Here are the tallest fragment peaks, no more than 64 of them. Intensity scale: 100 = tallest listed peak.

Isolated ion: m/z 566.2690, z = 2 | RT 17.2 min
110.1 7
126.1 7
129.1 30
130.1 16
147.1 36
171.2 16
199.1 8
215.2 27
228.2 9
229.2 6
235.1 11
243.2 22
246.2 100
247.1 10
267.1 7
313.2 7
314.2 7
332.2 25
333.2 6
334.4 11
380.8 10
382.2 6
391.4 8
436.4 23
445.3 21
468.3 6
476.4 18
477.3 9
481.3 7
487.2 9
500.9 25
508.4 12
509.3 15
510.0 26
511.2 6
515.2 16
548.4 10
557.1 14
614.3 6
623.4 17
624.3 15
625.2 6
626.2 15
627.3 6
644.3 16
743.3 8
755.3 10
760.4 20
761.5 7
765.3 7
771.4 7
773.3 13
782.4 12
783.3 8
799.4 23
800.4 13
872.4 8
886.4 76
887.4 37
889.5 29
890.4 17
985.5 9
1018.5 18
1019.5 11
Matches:
#1 IEEHDFDVK (confident, 99%)
PTMs: none
Bond coverage: 8 of 8
Taxon: Ruminiclostridium cellulolyticum
Measured neutral mass: 1130.523 Da
Peaks accounted for: Imm-H 110.1, y1-H2O 129.1, y1 147.1, a2 215.2, y2-H2O 228.2, b2 243.2, y2 246.2, y6^2 380.8, y7^2 445.3, a4 481.3, y4 508.4, b4 509.3, y8^2 510.0, y5 623.4, y6-NH3 or a6 743.3, y6 760.4, y6+i 761.5, b6 771.4, y7-NH3 872.4, b7 886.4, b7+i 887.4, y7 889.5, y7+i 890.4, b8 985.5, y8 1018.5, y8+i 1019.5

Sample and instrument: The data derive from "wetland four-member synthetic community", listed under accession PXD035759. Recorded for this sample: organism: Ruminiclostridium cellulolyticum + Desulfovibrio vulgaris + Methanospirillum hungatei + Methanosaeta concilii; strain: H10 + Hildenborough + JF-1 + GP6; material: cells (quad-culture cell pellet); medium: modified VM medium with 10 g/L cellulose. Enzymatic digestion was performed using trypsin. Instrument: LTQ Orbitrap Elite; fragmentation: HCD. Fragments were measured at unit resolution, so match them within 0.5 m/z.